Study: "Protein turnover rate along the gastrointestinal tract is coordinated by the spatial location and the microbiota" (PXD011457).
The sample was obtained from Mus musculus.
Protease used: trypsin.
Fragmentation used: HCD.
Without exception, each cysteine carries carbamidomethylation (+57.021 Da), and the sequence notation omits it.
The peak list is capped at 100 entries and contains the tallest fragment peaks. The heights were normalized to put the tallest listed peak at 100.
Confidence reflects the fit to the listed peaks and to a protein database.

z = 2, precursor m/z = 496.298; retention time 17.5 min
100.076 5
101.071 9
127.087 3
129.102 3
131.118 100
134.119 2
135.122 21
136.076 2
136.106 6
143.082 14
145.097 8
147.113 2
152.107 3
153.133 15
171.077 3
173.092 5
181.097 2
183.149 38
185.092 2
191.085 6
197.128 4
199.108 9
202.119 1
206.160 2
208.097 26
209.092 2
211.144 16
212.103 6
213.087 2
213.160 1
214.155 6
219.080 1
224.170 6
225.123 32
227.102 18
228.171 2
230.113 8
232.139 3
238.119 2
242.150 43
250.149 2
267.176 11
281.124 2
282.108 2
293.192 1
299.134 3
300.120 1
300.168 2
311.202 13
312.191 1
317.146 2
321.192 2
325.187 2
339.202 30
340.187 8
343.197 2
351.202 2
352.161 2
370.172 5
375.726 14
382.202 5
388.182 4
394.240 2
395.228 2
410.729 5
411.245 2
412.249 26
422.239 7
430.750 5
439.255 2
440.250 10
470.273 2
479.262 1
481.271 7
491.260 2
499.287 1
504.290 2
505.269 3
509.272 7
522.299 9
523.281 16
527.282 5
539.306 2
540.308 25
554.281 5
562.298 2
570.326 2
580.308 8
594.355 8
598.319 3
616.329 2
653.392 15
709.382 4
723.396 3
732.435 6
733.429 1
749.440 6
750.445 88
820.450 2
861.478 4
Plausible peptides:
  LQPIQTSAK[Label:13C(6)] 0.99
Formula: C37[13C]6H76N12O14 | Monoisotopic mass: 990.5805 Da | Share of listed intensity explained: 58% | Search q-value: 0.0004 | Measured neutral mass: 990.581 Da | Residues the ladder does not order: L1-Q2
Peak annotations: 101.071 is immonium Q; 135.122 is y1-H2O; 136.106 is y1-NH3; 153.133 is y1; 183.149 is int PI-CO; 202.119 is int QT-CO; 206.160 is y2-H2O; 211.144 is int PI; 212.103 is int QT-H2O; 214.155 is a2; 224.170 is y2; 225.123 is b2-NH3; 230.113 is int QT; 242.150 is b2; 293.192 is y3-H2O; 299.134 is int QTS-H2O; 311.202 is y3; 317.146 is int QTS; 321.192 is b3-H2O; 325.187 is int IQT-H2O; 339.202 is b3; 343.197 is int IQT; 375.726 is y7^2; 388.182 is int QTSA; 394.240 is y4-H2O; 412.249 is y4; 430.750 is y8-H2O^2; 440.250 is int PIQT; 522.299 is y5-H2O; 523.281 is y5-NH3; 527.282 is int PIQTS; 540.308 is y5; 598.319 is int PIQTSA; 653.392 is y6; 732.435 is y7-H2O; 750.445 is y7; 861.478 is y8-NH3